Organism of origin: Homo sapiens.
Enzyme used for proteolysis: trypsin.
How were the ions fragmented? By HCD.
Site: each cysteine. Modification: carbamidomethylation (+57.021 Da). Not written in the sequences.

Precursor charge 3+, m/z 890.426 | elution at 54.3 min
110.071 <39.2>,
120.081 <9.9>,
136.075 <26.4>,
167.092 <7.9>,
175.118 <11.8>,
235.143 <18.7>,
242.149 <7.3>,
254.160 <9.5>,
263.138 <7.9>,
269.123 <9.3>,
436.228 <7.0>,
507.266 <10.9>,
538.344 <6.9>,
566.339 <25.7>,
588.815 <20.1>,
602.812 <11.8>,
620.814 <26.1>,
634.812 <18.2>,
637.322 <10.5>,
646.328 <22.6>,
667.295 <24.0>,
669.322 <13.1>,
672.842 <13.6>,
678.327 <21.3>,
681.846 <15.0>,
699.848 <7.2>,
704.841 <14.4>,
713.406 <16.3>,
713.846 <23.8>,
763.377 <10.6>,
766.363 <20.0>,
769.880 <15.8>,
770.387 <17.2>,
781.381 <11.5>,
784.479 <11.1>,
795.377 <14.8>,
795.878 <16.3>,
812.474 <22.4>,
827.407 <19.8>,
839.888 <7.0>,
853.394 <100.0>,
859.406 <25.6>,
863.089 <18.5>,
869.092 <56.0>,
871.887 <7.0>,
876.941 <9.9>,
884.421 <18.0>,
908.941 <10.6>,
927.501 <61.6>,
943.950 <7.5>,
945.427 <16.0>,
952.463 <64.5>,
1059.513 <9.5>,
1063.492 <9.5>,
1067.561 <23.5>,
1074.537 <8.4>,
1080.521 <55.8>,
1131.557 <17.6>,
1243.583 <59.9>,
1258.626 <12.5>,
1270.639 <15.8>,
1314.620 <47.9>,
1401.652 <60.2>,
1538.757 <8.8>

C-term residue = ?
Arginine (R)

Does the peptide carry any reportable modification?
Yes, this peptide has oxidation on M9.

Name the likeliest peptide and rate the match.
PRNVVFVDM[+15.9949]GHSAYQVSVCAFNR, 0.99

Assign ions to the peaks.
110.071 H immonium
120.081 F immonium
136.075 Y immonium
175.118 y1
254.160 b2
436.228 y3
507.266 y4
538.344 a5
566.339 b5
634.812 b11^2+
667.295 y5
669.322 b12-H2O^2+
678.327 b12^2+
704.841 b13-H2O^2+
713.406 b6
713.846 b13^2+
766.363 y6
784.479 a7
795.377 b14^2+
795.878 b14^2+ isotope
812.474 b7
839.888 y15-CH4SO^2+
853.394 y7
859.406 b15^2+
869.092 prec-CH4SO^3+
871.887 y15^2+
884.421 prec-H2O^3+
908.941 b16^2+
927.501 b8
943.950 b17-NH3^2+
952.463 y8
1063.492 y9-NH3
1067.561 b10-CH4SO
1074.537 b9
1080.521 y9
1131.557 b10
1243.583 y10
1314.620 y11
1401.652 y12